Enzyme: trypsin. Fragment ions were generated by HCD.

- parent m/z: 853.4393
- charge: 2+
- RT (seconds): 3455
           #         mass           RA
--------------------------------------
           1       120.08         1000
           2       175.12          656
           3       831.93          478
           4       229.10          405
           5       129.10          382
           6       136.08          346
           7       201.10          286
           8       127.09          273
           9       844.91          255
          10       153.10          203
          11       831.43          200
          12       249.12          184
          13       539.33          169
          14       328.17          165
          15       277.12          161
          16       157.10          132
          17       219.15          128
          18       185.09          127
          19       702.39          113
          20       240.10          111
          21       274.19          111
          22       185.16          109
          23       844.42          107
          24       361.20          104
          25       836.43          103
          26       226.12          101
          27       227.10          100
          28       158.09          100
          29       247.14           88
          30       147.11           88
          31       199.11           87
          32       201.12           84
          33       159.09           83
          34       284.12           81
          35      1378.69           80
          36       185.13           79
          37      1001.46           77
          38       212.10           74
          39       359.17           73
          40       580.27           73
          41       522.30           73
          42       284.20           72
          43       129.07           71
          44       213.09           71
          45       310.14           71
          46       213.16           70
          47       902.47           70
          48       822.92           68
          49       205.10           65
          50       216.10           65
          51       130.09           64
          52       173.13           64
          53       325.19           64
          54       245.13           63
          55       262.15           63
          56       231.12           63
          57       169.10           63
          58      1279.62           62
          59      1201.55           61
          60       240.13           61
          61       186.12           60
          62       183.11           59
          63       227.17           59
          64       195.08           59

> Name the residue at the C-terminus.
Arginine, R.

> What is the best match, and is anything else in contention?
PMVVETFAEYPPLGR 0.90

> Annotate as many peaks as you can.
120.08 -> Imm-F | 136.08 -> Imm-Y | 158.09 -> y1-NH3 | 175.12 -> y1 | 201.10 -> a2 | 229.10 -> b2 | 231.12 -> internal-MV | 249.12 -> internal-TF | 328.17 -> b3 | 522.30 -> y5-NH3 | 539.33 -> y5 | 702.39 -> y6 | 831.43 -> y7 | 844.42 -> prec-H2O^2+ | 844.91 -> prec-NH3^2+ | 902.47 -> y8 | 1279.62 -> y11 | 1378.69 -> y12

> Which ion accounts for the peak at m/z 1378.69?
The ion observed at m/z 1378.69 is y12. It represents the last 12 residues (VETFAEYPPLGR), charge 1+.

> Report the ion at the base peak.
The signal at m/z 120.08 is annotated Imm-F: the immonium ion of phenylalanine.

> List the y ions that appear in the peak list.
y1, y5, y6, y7, y8, y11 and y12.

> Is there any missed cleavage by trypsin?
No site was missed.